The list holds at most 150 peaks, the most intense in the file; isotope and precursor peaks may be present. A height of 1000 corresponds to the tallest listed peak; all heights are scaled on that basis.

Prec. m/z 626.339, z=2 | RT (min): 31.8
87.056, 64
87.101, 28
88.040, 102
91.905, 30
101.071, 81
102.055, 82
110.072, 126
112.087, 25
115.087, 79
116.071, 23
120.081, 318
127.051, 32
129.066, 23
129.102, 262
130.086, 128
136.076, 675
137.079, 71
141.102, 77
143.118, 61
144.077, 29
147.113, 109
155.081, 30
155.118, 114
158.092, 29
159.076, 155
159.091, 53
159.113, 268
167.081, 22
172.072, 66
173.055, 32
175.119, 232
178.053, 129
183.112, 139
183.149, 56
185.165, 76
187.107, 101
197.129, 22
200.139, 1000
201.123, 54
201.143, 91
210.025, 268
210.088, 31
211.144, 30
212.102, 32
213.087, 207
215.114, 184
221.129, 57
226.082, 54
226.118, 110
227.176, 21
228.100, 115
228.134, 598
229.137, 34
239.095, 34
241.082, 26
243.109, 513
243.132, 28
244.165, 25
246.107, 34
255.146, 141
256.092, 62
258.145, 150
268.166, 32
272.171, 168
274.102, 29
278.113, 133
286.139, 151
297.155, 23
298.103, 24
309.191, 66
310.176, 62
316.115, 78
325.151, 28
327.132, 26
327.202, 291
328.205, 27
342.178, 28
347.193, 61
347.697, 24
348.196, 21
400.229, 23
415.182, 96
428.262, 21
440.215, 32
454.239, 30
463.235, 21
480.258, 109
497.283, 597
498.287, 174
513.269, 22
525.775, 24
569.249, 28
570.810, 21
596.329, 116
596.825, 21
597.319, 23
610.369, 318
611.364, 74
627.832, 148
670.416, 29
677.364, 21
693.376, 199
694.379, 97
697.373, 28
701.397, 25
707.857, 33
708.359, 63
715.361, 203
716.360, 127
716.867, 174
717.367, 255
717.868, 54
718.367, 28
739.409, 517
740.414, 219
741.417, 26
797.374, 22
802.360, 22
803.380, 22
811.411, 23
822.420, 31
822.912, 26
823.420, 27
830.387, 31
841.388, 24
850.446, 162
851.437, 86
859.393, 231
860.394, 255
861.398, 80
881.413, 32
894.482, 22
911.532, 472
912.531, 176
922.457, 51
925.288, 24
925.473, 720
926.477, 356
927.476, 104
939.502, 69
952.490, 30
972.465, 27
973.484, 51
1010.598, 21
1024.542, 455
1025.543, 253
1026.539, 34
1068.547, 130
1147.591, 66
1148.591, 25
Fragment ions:
87.056,a1
101.071,immonium Q
102.055,immonium E
112.087,immonium R-NH3
158.092,y1-NH3
175.119,y1
200.139,a2
201.143,a2 13C
228.134,b2
229.137,b2 13C
255.146,y2-NH3
272.171,y2
309.191,b3-H2O
310.176,b3-NH3
327.202,b3
328.205,b3 13C
400.229,y3
415.182,int. VE[Carbamidomethyl]E
454.239,y7-H2O^2
463.235,y7^2
480.258,y4-NH3
497.283,y4
498.287,y4 13C
513.269,b4
610.369,y5
739.409,y6
740.414,y6 13C
741.417,y6 13C2
925.473,y7
926.477,y7 13C
927.476,y7 13C2
1024.542,y8
1025.543,y8 13C
1026.539,y8 13C2
Peptide call: NLVE[Carbamidomethyl]ELPQPR
Posterior probability: 90%
Other candidates: nothing close
Modified residues: carbamidomethylation on E4
Share of listed intensity explained: 41%
Cleavages seen: 8 of 9

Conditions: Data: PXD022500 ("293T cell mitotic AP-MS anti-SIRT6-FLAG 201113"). Source organism: Homo sapiens. The sample: strain: HEK293T; material: cells; treatment: paclitaxel (mitotic arrest); time: mitosis; medium: DMEM with 10% fetal bovine serum; extract: anti-FLAG immunoprecipitation, in-gel digest. The protease used was trypsin. The instrument in this experiment was Q Exactive HF; ions were fragmented by HCD.